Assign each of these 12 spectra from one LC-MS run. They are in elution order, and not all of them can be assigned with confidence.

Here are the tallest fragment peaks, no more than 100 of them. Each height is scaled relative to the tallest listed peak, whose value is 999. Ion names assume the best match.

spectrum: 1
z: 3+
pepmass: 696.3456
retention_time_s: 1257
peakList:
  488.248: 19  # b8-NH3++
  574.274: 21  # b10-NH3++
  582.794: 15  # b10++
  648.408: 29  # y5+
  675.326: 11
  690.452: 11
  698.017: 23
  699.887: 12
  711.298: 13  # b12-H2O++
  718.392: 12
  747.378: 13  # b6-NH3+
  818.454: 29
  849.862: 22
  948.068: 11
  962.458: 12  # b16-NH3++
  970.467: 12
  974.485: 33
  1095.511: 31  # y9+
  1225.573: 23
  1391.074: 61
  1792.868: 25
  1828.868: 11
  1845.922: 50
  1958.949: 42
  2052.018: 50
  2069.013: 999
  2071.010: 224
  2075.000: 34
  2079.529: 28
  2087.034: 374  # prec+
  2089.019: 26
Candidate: [+57.0215]-QLKEHAVEGDC[+57.0215]DFQLLK [long shot]; alternatively QLKEH[+57.0215]AVEGDC[+57.0215]DFQLLK [long shot]; alternatively QLK[+57.0215]EHAVEGDC[+57.0215]DFQLLK [long shot]
The fragments leave the site open.

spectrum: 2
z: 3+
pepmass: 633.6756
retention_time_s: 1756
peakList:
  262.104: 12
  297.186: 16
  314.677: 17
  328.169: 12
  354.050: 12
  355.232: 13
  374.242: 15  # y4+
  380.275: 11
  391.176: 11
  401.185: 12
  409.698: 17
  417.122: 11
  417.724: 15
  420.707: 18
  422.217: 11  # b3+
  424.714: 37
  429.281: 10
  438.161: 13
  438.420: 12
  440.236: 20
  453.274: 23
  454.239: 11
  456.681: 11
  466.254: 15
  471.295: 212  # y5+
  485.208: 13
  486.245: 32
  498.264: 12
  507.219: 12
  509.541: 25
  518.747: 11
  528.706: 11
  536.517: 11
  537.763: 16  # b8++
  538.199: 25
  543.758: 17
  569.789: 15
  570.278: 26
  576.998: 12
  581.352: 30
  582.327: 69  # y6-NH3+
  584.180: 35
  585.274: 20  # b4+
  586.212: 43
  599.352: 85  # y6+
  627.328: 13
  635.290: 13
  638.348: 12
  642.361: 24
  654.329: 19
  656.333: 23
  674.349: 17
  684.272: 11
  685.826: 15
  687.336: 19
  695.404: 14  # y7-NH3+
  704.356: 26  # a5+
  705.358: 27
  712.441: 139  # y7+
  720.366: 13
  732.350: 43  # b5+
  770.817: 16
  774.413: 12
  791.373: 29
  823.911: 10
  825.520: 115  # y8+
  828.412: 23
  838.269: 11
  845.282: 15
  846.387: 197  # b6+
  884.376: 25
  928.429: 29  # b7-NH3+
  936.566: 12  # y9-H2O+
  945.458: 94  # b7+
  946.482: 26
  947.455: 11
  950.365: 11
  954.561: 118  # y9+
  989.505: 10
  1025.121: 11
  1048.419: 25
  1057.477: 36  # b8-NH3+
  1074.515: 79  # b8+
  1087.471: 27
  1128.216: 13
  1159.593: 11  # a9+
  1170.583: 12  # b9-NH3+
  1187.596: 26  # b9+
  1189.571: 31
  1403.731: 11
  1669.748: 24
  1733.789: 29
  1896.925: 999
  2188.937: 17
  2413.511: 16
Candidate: [+57.0215]-VHQYFNVELIQPGAVK [toss-up]; alternatively VH[+57.0215]QYFNVELIQPGAVK [long shot]
The fragments leave the site open.

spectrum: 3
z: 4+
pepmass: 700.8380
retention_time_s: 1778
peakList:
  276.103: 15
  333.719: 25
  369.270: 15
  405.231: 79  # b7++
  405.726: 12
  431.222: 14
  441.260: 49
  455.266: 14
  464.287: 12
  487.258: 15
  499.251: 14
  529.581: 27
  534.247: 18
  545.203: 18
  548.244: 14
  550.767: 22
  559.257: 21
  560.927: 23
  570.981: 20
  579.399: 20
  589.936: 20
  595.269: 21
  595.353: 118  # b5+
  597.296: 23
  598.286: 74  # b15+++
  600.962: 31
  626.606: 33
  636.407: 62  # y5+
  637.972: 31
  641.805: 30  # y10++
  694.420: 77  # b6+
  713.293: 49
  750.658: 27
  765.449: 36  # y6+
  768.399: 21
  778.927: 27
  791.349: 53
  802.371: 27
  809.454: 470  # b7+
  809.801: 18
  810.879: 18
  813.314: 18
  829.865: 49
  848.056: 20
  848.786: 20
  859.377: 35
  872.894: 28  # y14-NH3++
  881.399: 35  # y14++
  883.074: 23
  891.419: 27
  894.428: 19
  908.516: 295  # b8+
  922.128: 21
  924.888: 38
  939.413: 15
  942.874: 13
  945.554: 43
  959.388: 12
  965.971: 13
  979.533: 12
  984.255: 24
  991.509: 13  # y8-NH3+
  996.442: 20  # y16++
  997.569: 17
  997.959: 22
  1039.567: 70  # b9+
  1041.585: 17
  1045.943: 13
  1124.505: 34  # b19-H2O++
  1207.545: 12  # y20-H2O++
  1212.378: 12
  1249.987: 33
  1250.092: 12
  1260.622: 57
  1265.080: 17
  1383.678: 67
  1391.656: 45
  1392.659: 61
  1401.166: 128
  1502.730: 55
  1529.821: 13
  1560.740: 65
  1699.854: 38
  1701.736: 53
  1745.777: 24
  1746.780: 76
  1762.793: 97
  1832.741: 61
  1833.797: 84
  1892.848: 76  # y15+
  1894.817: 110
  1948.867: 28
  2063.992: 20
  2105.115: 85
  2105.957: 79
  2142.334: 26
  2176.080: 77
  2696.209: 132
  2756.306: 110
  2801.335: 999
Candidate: LVRPEVDVMC[+57.0215]TAFHDNEETFLKK with a sodium ion in place of a proton (+21.982 Da) (unlocalised) [toss-up]

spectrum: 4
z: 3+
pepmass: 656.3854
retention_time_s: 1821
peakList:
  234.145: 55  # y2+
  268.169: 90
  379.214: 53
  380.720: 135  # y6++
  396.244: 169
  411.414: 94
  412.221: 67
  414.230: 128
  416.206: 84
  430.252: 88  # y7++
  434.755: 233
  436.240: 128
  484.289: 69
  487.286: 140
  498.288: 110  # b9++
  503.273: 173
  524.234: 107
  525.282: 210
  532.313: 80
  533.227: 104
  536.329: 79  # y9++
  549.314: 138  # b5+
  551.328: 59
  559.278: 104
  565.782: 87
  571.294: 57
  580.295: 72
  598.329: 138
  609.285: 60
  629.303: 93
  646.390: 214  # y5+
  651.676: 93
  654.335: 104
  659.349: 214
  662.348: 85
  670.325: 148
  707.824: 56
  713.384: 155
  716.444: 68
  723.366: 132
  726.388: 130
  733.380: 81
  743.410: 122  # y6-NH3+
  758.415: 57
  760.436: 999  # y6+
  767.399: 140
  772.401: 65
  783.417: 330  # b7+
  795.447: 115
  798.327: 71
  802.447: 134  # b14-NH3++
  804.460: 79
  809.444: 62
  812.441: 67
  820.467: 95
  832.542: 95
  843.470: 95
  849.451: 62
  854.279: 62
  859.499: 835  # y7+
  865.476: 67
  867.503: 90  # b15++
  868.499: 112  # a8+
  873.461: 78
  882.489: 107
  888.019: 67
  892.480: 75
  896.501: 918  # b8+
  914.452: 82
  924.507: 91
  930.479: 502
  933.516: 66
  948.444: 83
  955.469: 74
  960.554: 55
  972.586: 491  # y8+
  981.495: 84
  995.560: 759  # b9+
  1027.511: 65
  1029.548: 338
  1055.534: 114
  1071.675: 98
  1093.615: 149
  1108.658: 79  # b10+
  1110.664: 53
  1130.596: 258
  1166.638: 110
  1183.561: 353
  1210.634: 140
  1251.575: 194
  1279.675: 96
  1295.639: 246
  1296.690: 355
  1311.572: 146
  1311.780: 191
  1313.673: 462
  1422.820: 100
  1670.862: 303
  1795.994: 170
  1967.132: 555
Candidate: GLQHLYALVLVNNK[+57.0215]ISK [likely]

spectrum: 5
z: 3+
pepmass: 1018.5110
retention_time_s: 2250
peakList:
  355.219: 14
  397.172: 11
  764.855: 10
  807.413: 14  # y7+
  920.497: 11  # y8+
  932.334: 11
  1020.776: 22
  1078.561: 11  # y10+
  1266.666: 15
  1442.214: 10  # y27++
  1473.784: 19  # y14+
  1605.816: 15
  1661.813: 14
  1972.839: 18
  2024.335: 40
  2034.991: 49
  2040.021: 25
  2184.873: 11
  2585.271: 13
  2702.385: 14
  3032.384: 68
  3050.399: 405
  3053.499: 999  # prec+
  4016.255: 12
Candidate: VAD[+57.0215]ALTNAVAHVDDMPNALSALSDLHAHK [long shot]; alternatively VADALTNAVAH[+57.0215]VDDMPNALSALSDLHAHK [long shot]; alternatively [+57.0215]-VADALTNAVAHVDDMPNALSALSDLHAHK [long shot]
The fragments leave the site open.

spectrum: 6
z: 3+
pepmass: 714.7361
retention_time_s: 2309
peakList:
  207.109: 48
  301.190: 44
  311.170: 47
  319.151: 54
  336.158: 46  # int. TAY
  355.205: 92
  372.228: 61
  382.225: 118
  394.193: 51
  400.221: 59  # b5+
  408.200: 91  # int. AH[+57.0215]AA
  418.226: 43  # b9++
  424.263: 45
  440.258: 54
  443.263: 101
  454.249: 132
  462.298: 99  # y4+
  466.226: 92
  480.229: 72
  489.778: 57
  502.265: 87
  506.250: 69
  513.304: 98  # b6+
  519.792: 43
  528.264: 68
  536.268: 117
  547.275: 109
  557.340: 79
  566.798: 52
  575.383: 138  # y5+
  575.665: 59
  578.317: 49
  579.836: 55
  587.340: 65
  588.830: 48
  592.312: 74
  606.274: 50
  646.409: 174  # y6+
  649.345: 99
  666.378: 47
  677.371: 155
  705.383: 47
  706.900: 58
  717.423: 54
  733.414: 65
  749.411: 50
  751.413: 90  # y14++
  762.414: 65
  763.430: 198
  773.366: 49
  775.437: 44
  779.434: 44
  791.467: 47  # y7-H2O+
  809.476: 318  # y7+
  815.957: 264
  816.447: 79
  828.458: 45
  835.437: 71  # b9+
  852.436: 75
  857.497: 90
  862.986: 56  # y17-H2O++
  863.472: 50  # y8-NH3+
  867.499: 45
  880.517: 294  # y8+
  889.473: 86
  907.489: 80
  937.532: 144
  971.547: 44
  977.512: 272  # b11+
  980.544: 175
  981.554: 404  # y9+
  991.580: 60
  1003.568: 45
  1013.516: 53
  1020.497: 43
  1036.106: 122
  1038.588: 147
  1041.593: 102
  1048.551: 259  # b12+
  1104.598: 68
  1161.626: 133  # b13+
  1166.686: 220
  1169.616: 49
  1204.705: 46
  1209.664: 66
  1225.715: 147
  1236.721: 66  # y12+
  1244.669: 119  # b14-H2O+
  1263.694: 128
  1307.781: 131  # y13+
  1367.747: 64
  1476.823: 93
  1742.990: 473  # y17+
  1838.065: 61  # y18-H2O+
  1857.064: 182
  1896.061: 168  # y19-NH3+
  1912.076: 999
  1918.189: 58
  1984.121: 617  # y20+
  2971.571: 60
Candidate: ASAGLLGAH[+57.0215]AAAITAYALTLTK [very likely]
Elemental formula: C96H160N26O29 | Backbone bonds with an ion: 14 of 21

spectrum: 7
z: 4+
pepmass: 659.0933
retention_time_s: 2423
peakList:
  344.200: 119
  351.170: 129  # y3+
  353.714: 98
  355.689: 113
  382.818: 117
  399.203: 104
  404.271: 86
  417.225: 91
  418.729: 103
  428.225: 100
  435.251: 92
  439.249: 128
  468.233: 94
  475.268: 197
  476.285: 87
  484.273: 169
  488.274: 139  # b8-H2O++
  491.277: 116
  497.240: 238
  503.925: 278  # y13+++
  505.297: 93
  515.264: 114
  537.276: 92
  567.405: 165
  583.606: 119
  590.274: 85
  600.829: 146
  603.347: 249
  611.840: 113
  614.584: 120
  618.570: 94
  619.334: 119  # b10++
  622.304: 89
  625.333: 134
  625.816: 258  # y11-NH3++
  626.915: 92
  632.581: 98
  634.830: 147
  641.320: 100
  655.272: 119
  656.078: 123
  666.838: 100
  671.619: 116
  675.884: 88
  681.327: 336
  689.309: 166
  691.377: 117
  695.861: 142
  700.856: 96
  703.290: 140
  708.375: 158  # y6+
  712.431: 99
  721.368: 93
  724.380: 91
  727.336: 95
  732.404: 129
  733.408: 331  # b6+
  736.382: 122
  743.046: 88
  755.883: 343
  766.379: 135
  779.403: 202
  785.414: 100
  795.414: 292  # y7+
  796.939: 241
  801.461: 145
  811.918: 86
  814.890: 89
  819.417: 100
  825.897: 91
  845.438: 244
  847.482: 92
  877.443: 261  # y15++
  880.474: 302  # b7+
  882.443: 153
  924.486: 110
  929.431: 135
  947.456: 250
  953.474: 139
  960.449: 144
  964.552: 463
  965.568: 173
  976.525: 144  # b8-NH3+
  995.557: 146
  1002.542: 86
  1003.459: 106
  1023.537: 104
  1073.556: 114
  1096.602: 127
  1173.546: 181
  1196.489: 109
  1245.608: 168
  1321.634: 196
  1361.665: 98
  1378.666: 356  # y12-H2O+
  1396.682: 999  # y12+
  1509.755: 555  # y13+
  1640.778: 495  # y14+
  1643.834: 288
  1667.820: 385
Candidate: FNKPFVFLMIEQN[+0.9840]TKSPLFM[+15.9949]GK [toss-up]; alternatively FNKPFVFLMIEQ[+0.9840]NTKSPLFM[+15.9949]GK [long shot]
The fragments leave the site open.

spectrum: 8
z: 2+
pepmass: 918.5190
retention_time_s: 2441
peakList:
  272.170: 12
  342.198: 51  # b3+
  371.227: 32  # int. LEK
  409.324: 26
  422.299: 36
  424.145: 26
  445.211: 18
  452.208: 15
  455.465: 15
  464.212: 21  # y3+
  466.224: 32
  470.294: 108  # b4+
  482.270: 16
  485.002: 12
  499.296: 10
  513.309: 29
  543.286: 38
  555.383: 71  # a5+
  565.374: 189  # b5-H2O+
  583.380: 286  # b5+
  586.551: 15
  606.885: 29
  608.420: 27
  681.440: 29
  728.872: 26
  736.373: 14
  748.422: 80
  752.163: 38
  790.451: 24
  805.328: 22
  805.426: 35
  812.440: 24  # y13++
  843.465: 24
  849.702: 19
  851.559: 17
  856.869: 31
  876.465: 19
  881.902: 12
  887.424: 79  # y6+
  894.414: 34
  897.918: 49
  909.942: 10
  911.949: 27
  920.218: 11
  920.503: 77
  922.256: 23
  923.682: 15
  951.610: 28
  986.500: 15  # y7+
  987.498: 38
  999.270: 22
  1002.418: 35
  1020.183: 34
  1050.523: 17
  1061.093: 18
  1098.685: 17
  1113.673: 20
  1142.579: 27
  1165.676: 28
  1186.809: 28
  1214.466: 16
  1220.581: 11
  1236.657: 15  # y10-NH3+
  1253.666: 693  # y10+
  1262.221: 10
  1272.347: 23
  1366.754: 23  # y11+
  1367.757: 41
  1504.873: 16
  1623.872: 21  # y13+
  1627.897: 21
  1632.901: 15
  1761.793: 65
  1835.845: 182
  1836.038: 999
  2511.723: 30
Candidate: VLEKLPGLVFLYM[+57.0215]EK [long shot]; alternatively VLEKLPGLVFLYMEK[+57.0215] [long shot]; alternatively VLEKLPGLVFLYME[+57.0215]K [long shot]
The fragments leave the site open.

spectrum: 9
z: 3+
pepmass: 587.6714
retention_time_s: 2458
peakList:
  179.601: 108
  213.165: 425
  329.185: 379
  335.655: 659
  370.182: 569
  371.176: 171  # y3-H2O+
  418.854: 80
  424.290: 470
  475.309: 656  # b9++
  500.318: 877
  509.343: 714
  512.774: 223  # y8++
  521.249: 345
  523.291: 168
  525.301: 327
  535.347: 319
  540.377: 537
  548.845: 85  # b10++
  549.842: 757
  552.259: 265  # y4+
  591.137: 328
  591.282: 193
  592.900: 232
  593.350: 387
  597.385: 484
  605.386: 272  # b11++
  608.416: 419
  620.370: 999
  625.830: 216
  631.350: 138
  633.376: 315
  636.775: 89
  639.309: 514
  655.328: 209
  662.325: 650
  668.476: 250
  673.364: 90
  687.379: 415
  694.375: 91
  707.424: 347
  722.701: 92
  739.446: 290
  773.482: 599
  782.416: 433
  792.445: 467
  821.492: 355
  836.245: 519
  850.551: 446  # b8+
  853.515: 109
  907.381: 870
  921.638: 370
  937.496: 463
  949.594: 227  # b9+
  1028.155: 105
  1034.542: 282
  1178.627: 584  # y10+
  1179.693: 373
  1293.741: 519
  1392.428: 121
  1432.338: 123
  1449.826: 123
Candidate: VLEKLPGLVFLYME[-18.0106]K [long shot]

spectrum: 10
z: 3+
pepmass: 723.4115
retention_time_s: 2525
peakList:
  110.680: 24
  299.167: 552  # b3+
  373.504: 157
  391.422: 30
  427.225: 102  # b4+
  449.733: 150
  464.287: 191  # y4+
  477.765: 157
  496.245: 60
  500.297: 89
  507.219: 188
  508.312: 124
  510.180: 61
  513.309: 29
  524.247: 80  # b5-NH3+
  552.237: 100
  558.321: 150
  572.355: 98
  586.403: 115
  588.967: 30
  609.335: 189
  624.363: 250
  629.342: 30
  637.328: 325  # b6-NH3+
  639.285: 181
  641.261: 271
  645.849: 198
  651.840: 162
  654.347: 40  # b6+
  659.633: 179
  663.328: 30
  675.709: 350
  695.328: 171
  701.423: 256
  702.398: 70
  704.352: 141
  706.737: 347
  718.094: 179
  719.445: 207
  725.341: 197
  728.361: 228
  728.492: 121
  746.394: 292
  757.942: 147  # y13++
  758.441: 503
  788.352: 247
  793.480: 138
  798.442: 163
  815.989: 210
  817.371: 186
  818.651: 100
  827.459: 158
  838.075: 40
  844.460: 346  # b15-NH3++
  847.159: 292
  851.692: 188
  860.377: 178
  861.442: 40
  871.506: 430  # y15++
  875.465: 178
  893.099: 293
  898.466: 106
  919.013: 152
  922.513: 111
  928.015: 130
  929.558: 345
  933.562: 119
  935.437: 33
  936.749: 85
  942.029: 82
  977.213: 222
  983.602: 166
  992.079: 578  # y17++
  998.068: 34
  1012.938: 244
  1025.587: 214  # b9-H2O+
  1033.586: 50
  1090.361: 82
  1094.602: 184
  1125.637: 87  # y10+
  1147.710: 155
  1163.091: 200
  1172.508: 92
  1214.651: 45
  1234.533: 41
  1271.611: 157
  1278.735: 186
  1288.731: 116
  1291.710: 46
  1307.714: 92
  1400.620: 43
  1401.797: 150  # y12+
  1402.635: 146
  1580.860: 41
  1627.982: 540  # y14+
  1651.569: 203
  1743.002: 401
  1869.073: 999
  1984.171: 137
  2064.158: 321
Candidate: NALQNIILYH[+57.0215]LTPGVFIGK [long shot]

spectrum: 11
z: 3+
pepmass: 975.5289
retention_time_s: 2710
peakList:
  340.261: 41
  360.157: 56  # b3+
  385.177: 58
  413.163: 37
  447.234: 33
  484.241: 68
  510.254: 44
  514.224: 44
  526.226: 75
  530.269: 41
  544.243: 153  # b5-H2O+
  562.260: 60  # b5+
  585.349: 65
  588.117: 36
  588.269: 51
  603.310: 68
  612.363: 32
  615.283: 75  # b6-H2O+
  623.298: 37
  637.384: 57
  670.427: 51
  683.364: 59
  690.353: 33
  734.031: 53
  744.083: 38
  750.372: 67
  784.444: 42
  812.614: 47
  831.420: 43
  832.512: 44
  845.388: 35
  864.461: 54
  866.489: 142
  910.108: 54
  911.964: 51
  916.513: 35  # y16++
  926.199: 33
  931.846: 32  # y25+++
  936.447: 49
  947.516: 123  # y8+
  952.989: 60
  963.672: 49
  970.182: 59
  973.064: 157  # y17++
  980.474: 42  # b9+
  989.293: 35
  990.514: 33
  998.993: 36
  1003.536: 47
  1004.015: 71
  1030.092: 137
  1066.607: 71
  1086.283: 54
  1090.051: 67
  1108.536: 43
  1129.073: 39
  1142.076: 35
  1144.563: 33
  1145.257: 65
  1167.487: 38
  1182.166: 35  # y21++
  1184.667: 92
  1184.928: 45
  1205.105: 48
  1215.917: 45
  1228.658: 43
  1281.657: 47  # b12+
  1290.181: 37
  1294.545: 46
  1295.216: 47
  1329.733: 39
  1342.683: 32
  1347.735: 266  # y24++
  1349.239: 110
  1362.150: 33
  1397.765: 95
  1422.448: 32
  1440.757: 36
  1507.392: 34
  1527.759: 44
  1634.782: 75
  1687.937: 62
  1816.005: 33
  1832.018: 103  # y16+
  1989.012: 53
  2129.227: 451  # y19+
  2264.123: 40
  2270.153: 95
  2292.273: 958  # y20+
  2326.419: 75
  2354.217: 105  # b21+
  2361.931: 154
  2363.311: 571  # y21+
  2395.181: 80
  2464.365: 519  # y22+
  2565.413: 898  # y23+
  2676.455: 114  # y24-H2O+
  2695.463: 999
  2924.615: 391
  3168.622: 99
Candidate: MVETTAYALLTSLNLKDINYVN[+0.9840]PVIK [long shot]; alternatively MVETTAYALLTSLNLKDIN[+0.9840]YVNPVIK [long shot]
The fragments leave the site open.

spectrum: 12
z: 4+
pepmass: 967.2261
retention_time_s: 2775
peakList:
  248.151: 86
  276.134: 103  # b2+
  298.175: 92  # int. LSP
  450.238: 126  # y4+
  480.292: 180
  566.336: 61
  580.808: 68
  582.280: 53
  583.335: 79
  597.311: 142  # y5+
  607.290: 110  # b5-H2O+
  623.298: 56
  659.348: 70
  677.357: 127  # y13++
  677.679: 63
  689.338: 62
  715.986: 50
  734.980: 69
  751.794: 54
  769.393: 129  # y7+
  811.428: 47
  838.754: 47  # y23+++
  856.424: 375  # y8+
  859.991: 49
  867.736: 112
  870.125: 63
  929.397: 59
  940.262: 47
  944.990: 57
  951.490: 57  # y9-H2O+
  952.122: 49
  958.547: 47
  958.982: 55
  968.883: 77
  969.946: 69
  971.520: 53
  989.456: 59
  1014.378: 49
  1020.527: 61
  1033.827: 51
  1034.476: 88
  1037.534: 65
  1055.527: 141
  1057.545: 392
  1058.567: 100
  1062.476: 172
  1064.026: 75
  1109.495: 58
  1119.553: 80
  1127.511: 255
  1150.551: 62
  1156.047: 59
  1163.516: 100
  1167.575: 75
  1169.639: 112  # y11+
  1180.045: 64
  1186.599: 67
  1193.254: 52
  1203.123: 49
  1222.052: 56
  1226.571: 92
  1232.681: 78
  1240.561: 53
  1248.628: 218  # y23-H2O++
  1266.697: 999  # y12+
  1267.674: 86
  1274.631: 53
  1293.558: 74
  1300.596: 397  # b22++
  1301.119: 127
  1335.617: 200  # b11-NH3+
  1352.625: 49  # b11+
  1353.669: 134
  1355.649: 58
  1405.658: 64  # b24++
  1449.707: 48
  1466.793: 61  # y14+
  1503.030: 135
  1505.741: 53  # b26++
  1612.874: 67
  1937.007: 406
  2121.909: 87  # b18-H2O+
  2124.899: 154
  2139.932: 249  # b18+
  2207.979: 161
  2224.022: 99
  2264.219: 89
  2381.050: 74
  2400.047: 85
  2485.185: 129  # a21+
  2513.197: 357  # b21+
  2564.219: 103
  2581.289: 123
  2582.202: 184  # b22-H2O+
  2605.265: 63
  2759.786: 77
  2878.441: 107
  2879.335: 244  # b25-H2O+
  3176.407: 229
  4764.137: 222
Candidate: [+57.0215]-FATTFYQHLADSKNDNDNIFLSPLSISTAFAMTK [long shot]

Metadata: Taxon: Homo sapiens. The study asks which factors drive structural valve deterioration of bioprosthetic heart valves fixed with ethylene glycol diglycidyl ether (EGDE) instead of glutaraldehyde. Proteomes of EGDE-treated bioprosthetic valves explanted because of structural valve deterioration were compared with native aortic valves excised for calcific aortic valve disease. Digestion of the proteins employed trypsin. The mass spectrometer used for acquisition was maXis.